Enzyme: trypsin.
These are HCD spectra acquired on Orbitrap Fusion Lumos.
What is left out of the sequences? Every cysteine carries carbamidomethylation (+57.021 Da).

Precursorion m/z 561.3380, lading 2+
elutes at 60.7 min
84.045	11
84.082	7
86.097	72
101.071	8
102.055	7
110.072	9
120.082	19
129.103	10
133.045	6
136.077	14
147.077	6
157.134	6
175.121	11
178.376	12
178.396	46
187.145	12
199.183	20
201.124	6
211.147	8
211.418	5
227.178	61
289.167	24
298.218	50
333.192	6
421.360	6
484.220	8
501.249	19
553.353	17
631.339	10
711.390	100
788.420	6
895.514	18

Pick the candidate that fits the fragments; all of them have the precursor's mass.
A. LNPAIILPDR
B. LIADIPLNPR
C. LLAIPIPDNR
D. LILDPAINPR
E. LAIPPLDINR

Selected: C, LLAIPIPDNR. Matched b and y ions per candidate: 1 for A, 4 for B, 7 for C, 3 for D and 3 for E.

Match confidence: secure
Fragment assignments:
86.097,Imm-L/I
175.121,y1
199.183,a2
211.147,int(IP)
227.178,b2
289.167,y2
298.218,b3
484.220,y4-NH3
501.249,y4
711.390,y6
895.514,y8